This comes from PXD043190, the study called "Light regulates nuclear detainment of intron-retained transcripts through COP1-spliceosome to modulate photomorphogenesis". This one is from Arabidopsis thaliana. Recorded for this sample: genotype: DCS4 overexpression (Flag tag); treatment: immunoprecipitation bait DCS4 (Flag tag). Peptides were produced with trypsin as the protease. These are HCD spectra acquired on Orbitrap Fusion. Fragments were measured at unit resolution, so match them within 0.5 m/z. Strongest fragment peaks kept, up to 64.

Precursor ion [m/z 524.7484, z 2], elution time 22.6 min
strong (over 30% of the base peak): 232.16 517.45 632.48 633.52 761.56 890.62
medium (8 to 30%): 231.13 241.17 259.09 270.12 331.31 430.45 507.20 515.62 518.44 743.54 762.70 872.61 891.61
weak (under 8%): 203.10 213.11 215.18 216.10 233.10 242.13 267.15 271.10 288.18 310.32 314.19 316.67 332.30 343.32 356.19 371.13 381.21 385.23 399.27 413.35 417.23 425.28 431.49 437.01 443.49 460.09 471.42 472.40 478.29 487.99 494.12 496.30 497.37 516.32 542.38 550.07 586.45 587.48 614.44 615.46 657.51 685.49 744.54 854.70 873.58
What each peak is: 517.45: y4+, 761.56: y6+ +DE, 231.13: b2+ +DD, 213.11: b2-H2O+, 270.12: b3-H2O+, 385.23: b4-H2O+, 615.46: b6-H2O+, 203.10: a2+, 743.54: y6-H2O+ or b7-H2O+, 515.62: p-H2O++, 518.44: y4+ iso1, 762.70: y6+ iso1
Sequence: DDGDETKLR
Assignment confidence: about even
Close rivals: DDGEDTKLR - less likely
The order of two neighbouring residues is in doubt.